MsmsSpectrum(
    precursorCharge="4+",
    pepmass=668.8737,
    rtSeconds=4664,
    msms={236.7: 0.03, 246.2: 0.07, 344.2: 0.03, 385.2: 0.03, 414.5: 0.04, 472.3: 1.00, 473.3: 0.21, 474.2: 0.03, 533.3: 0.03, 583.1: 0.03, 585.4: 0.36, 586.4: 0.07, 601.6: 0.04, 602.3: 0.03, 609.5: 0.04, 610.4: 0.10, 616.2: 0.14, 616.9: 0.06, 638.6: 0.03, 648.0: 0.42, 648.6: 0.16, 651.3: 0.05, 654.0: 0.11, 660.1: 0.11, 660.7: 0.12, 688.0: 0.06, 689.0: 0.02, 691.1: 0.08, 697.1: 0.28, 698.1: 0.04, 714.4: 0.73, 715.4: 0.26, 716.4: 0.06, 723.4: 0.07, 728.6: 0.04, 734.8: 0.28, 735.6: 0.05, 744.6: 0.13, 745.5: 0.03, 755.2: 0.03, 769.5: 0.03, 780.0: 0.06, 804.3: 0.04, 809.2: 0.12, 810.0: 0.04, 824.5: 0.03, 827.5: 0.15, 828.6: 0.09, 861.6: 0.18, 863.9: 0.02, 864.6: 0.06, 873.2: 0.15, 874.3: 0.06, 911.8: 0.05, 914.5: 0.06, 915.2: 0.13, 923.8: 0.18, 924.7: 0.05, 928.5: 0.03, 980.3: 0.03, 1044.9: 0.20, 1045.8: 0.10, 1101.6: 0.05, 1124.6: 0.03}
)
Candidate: DRGVEVLLLHELLEQTLELPEAR
Confidence in the match: strong
Elemental formula: C118H198N32O38
Mass error: +4.2 ppm
From protein: Arginine deiminase (arcA, U1EWG7)
Protein positions: 62-84
Precursor neutral mass: 2671.466 Da
Peak annotations: y4++ at 236.7 | y2 at 246.2 | y4 at 472.3 | y4 isotope at 473.3 | y5 at 585.4 | y5 isotope at 586.4 | b16+++ at 616.2 | b17-H2O+++ at 648.0 | b17+++ at 654.0 | b12++ at 688.0 | b18+++ at 697.1 | y6 at 714.4 | y6 isotope at 715.4 | b19+++ at 734.8 | b13++ at 744.6 | b7 at 769.5 | b14++ at 809.2 | y7 at 827.5 | y7 isotope at 828.6 | b15++ at 873.2 | b16++ at 923.8 | y8 at 928.5 | b17++ at 980.3 | b18++ at 1044.9

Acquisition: Sample origin: Cutibacterium granulosum DSM 20700. Digestion: trypsin. Instrument used: Orbitrap Fusion Lumos. Fragmentation used: CID. Expect fragment mass errors of up to 0.5 m/z.